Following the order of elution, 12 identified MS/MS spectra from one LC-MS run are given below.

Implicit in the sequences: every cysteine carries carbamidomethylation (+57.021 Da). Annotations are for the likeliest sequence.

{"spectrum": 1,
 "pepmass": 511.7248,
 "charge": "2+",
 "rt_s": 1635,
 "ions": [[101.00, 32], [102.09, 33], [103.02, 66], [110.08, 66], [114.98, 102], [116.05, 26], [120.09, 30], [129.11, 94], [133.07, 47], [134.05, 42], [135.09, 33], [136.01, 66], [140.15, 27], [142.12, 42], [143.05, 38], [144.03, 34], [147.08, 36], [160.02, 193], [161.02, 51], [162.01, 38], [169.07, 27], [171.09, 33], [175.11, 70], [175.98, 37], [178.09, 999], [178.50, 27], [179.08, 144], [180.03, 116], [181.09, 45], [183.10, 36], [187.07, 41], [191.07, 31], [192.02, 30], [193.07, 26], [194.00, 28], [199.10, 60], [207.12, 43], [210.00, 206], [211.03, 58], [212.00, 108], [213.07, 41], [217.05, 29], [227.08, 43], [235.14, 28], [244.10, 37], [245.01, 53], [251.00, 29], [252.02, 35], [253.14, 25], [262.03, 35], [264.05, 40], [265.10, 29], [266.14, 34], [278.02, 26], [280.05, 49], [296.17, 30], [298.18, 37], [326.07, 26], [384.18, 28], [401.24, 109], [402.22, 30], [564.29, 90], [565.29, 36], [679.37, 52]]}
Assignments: y3 401.24, y4 564.29, y1 175.11, Y immonium 136.01, b2 245.01, y5 679.37, b2-H2O 227.08, y4 isotope 565.29, a1 102.09, y3 isotope 402.22, a2 217.05, y3-NH3 384.18, b3-H2O 326.07
Best match: EDVDYPER (90%)
Mods: none
Chemical formula: C43H63N11O18
Monoisotopic mass: 1021.4353 Da
Bond coverage: 5 of 7

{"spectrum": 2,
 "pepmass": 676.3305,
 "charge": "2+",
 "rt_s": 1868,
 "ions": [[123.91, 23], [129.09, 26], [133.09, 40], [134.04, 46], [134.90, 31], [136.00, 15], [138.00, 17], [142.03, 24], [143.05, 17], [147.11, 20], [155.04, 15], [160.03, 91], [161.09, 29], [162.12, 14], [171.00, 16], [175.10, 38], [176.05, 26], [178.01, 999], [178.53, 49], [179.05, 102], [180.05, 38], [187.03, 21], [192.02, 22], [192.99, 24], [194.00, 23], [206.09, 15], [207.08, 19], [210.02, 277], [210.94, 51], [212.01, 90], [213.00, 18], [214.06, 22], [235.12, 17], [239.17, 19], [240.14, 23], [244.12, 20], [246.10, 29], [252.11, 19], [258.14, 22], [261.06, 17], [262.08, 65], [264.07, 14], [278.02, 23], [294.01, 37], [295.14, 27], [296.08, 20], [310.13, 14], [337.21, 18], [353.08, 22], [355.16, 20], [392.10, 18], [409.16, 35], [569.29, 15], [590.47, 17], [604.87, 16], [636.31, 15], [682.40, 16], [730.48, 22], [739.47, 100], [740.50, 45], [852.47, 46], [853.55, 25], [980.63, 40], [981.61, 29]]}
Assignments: y6 739.47, y7 852.47, y6 isotope 740.50, y8 980.63, y1 175.10, y3 409.16, y8 isotope 981.61, y7 isotope 853.55, b3 244.12
Best match: GGEQQLGLCPHR (90%)
Mods: only the fixed ones
Chemical formula: C55H90N20O18S
Monoisotopic mass: 1350.6463 Da
Bond coverage: 6 of 11

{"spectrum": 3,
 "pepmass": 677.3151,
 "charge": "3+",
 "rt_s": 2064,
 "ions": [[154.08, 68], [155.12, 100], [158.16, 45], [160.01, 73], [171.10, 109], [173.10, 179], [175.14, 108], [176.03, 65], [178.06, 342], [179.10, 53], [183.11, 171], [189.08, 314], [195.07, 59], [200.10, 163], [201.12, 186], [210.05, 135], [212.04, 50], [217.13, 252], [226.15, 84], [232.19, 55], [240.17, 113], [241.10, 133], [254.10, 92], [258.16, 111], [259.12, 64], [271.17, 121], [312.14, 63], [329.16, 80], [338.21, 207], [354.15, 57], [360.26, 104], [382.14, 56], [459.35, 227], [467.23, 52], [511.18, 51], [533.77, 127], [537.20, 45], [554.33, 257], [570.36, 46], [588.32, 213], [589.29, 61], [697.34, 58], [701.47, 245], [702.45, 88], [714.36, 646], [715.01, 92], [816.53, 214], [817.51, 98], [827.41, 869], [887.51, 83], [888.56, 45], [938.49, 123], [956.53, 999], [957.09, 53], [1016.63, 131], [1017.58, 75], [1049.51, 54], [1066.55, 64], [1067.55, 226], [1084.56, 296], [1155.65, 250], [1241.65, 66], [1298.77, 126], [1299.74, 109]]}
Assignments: y13++ or b6-H2O 714.36, a2 189.08, b2 217.13, y6 701.47, y4 459.35, y7 816.53, y5 588.32, y9 1016.63, y12 1298.77, y12 isotope 1299.74, y1 175.14, y3 360.26, y7 isotope 817.51, y6 isotope 702.45, y8 887.51, y9 isotope 1017.58, y11 1241.65, y5 isotope 589.29, y2 232.19, y5-H2O 570.36, y8 isotope 888.56, y1-NH3 158.16
Best match: SEEEEKGPQEADLEVQGR (99%)
Mods: none
Chemical formula: C82H132N24O36
Monoisotopic mass: 2028.9236 Da
Bond coverage: 12 of 17

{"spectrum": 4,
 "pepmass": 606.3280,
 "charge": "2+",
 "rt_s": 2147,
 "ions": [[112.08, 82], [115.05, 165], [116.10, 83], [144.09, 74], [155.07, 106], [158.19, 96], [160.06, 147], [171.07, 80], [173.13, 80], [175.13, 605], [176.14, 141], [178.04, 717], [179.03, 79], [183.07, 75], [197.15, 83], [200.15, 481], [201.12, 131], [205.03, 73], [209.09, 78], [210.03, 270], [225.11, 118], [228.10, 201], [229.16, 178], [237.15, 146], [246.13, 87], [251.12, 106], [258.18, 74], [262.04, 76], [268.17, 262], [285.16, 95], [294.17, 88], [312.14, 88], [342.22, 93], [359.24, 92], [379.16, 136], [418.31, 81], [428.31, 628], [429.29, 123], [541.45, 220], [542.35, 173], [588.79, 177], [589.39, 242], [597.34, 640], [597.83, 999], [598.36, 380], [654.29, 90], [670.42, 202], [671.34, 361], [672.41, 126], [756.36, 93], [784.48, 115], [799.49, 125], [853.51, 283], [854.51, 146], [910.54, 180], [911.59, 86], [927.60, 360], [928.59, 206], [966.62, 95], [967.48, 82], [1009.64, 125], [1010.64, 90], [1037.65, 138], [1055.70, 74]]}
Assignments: prec-H2O++ 597.34, y4 428.31, y1 175.13, b6 671.34, y9 927.60, a8 853.51, b2-NH3 268.17, y5 541.45, y9 isotope 928.59, y6 670.42, y9-NH3 910.54, b10 1037.65, b6 isotope 672.41, y4 isotope 429.29, b7 784.48, b2 285.16, b6-NH3 654.29, y9-NH3 isotope 911.59
Best match: QRDAAELPVGR (98%)
Mods: none
Chemical formula: C50H86N18O17
Monoisotopic mass: 1210.6418 Da
Bond coverage: 5 of 10

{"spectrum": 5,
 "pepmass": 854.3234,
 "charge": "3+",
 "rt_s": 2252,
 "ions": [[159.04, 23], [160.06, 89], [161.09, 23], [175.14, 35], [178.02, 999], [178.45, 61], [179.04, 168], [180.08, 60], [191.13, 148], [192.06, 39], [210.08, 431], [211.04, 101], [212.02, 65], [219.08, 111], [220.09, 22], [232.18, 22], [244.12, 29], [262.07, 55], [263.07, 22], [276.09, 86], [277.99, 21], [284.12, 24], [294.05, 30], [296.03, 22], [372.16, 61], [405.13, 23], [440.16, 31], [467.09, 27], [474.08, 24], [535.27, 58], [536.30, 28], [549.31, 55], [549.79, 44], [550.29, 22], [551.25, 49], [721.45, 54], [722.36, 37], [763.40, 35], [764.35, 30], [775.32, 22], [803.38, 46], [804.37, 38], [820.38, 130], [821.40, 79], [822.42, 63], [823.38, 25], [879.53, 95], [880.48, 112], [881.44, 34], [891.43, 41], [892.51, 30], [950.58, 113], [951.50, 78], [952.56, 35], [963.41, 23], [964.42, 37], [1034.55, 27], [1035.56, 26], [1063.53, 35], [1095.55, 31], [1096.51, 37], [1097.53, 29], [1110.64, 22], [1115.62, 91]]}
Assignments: y7 820.38, y4++ 276.09, y7 isotope 821.40, y4 551.25, y8 891.43, y1 175.14, y6 763.40, y10 1095.55, y8 isotope 892.51
Best match: GRCDEGQCVCDEGFAGPDCSER (90%)
Mods: only the fixed ones
Chemical formula: C97H149N33O41S4
Monoisotopic mass: 2559.9472 Da
Bond coverage: 6 of 21

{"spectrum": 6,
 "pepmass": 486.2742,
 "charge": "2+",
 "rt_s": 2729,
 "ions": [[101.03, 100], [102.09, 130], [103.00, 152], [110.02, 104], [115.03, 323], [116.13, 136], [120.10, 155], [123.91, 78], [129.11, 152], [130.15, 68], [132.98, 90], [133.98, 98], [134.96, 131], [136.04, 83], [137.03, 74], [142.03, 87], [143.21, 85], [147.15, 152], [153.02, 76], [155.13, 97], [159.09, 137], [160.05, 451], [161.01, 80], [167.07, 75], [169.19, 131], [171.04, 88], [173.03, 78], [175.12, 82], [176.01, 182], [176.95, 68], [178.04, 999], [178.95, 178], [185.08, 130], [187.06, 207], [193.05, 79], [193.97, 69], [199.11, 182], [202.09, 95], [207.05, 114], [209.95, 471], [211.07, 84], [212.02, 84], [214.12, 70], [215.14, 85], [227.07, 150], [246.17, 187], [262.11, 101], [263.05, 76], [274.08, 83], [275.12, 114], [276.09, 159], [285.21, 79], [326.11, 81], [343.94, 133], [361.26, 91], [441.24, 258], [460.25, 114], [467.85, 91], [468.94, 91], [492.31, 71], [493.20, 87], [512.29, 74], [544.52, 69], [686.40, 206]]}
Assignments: b2 187.06, y6 686.40, y2 246.17, y1 147.15, y1-H2O 129.11, a2 159.09, y4 460.25, y3 361.26, b5 512.29
Best match: VSVPEVDVK (90%)
Mods: none
Chemical formula: C43H74N10O15
Monoisotopic mass: 970.5335 Da
Bond coverage: 6 of 8

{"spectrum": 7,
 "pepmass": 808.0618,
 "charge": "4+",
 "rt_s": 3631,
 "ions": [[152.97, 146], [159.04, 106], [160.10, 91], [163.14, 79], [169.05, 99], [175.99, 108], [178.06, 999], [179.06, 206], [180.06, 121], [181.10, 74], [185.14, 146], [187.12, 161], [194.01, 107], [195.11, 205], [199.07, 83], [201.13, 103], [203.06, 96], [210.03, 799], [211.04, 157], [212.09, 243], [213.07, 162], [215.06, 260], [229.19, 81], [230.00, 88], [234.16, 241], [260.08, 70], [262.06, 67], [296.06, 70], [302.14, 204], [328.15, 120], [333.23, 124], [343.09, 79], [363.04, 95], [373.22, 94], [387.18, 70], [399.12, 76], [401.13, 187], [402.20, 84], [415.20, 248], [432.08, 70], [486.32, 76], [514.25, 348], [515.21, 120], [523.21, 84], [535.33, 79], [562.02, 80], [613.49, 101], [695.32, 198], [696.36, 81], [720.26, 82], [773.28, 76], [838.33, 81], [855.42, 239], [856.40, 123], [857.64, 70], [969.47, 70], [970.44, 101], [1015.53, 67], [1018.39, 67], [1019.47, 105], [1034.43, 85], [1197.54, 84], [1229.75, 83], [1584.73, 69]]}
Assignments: b5 514.25, b2 215.06, y2 234.16, y7 855.42, y6 695.32, b4 401.13, a2 187.12, y3 333.23, y7 isotope 856.40, b5 isotope 515.21, b4++ 201.13, a4 373.22, y7-NH3 838.33, y6 isotope 696.36, y5 535.33, a5 486.32, b7 773.28, y15++ 969.47, b7++ 387.18, y8 1018.39
Best match: VDADLVCPDFCCGHCYNQYCCSDVSK (90%)
Mods: only the fixed ones
Chemical formula: C131H193N37O47S6
Monoisotopic mass: 3228.2174 Da
Bond coverage: 11 of 25

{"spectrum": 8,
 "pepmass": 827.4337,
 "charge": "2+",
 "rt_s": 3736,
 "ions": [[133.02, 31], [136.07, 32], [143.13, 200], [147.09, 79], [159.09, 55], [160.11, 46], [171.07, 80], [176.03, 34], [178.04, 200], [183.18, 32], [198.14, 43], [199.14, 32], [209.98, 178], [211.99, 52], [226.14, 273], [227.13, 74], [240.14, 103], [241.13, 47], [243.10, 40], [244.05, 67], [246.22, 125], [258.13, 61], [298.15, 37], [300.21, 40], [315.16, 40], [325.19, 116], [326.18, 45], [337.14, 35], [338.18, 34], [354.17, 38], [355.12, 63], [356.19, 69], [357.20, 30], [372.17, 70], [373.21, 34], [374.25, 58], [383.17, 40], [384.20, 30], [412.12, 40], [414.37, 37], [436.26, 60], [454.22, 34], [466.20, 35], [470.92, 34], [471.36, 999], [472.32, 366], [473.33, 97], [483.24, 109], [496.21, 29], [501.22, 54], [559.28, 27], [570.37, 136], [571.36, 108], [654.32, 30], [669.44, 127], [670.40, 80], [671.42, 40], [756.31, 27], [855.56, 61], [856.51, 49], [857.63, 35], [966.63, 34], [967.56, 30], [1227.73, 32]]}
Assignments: y4 471.36, y4 isotope 472.32, a2 143.13, y5 570.37, y6 669.44, y2 246.22, b2 171.07, y1 147.09, y3-H2O 356.19, y7 855.56, y3 374.25, W immonium 159.09, b3 300.21, y8-NH3 966.63, y4-NH3 454.22, b6-NH3 654.32
Best match: GIEQNEQWVVPQVK (99%)
Mods: none
Chemical formula: C74H116N20O23
Monoisotopic mass: 1652.8522 Da
Bond coverage: 9 of 13

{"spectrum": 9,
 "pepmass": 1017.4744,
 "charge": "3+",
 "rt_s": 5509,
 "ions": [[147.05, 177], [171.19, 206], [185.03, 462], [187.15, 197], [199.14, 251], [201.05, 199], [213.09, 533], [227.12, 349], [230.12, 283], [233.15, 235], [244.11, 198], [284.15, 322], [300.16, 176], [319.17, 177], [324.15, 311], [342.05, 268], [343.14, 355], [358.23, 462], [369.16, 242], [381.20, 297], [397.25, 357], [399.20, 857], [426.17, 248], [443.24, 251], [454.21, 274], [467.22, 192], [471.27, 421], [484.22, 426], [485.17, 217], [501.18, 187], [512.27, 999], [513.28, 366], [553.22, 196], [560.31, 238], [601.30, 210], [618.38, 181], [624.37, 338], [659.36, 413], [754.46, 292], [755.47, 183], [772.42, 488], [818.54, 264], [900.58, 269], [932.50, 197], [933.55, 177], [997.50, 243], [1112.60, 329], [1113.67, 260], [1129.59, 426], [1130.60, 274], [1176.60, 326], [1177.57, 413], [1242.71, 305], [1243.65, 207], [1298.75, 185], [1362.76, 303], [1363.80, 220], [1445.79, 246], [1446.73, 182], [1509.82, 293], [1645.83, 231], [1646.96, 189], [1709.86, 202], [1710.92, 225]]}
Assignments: b5 512.27, b4 399.20, b2 213.09, b7 772.42, a2 185.03, b10 1129.59, b6 659.36, b5 isotope 513.28, y6 624.37, y11 1176.60, b3-H2O 324.15, b11 1242.71, y13 1362.76, b4-H2O or y7++ 381.20, y14 1509.82, b7-H2O 754.46, b10 isotope 1130.60, b8 900.58, b3 342.05, y8 818.54, b9-H2O 997.50, y16 isotope 1710.92, y13 isotope 1363.80, b11 isotope 1243.65, y16 1709.86, y9 932.50, y1 147.05, y3 319.17
Best match: DPEGLFLQDNIVAEFSVDENGHM(+15.99)SATAK (99%)
Mods: oxidation on M23
Chemical formula: C131H200N34O48S
Monoisotopic mass: 3049.3975 Da
Bond coverage: 18 of 27

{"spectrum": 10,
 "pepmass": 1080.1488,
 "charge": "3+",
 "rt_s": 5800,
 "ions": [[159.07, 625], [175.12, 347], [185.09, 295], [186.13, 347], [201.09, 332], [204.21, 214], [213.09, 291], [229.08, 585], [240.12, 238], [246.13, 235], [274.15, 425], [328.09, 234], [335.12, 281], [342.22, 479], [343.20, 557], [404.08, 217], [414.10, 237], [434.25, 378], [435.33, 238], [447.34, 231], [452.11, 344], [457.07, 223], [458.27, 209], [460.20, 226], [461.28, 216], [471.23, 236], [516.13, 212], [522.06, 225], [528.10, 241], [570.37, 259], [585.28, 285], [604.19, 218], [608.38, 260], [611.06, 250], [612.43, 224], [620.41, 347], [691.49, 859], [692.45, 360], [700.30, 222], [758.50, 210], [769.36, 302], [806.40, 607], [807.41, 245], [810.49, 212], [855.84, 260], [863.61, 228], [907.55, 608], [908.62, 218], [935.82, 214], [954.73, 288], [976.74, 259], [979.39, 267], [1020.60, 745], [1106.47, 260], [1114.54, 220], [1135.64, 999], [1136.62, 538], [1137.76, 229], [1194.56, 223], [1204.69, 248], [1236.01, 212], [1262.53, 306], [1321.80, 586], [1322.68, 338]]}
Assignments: y10 1135.64, y6 691.49, y9 1020.60, W immonium 159.07, y8 907.55, y7 806.40, y11 1321.80, b2 229.08, y10 isotope 1136.62, b3 342.22, y3 434.25, y6 isotope 692.45, y5 620.41, y1 175.12, y11 isotope 1322.68, a2 201.09, y2 335.12, y7 isotope 807.41, y8 isotope 908.62, y7++ 404.08
Best match: VEIYYSGQWGTVCENMWDLTDASVVCR (90%)
Mods: only the fixed ones
Chemical formula: C141H208N36O46S3
Monoisotopic mass: 3237.4206 Da
Bond coverage: 12 of 26

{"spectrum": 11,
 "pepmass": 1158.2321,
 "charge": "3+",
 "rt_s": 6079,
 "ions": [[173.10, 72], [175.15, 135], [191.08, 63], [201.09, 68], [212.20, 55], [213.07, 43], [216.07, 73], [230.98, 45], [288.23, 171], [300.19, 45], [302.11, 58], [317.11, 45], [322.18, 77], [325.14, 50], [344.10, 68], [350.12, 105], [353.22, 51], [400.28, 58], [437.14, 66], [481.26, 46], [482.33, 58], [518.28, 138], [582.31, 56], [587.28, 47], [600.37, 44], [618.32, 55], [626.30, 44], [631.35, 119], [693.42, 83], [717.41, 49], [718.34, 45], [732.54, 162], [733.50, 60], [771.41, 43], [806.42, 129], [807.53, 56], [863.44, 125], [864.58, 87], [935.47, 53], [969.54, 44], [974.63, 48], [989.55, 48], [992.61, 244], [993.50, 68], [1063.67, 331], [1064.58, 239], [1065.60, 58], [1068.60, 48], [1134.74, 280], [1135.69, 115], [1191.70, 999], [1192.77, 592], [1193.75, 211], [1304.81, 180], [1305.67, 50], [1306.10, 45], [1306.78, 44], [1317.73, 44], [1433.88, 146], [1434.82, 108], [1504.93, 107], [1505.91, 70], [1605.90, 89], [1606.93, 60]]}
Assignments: y11 1191.70, y11 isotope 1192.77, y9 1063.67, y10 1134.74, y8 992.61, y12 1304.81, y2 288.23, y6 732.54, y13 1433.88, y4 518.28, y1 175.15, b6 806.42, y7 863.44, y5 631.35, y10 isotope 1135.69, y13 isotope 1434.82, y14 1504.93, b2 350.12, y15 1605.90, y7 isotope 864.58, b5 693.42, a2 322.18, y14 isotope 1505.91, y8 isotope 993.50, b3 437.14, y15 isotope 1606.93, y6 isotope 733.50, y3-NH3 400.28, b6 isotope 807.53, b7 935.47, y8-H2O 974.63
Best match: YWSQQIEESTTVVTSQTAEIGAAEMTLTELR (99%)
Mods: none
Chemical formula: C149H238N38O55S
Monoisotopic mass: 3471.6715 Da
Bond coverage: 19 of 30

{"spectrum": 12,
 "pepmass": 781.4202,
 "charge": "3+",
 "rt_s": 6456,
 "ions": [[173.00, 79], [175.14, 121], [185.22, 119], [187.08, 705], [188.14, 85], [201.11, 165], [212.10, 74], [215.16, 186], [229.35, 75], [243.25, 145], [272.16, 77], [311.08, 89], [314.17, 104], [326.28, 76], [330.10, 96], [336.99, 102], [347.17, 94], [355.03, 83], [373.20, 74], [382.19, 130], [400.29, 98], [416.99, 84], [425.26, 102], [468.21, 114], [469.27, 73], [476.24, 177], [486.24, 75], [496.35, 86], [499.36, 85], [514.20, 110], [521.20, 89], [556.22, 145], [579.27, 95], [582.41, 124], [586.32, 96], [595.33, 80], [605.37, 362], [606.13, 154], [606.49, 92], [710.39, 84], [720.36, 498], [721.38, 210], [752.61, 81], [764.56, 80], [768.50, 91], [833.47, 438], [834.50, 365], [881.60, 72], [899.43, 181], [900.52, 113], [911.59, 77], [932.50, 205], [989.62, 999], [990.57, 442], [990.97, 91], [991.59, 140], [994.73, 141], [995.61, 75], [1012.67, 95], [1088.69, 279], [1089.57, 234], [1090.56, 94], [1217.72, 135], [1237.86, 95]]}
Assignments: y9 989.62, a2 187.08, y6 720.36, y9 isotope 990.57, y7 833.47, y5 605.37, y10 1088.69, y10 isotope 1089.57, y6 isotope 721.38, y8 932.50, b2 215.16, b10 899.43, y4 476.24, y11 1217.72, b5-H2O 382.19, y1 175.14, b10 isotope 900.52, b5 400.29, b7 586.32, b11 1012.67, y3 347.17, b6 499.36, b3 272.16, b10-H2O 881.60
Best match: TLGGAVSLAELLEVGVLDEETAR (99%)
Mods: none
Chemical formula: C101H172N26O37
Monoisotopic mass: 2341.2377 Da
Bond coverage: 17 of 22

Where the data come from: Proteins were digested with trypsin. Fragmentation used: HCD. Fragment masses are of low resolution, good to about 0.5 m/z.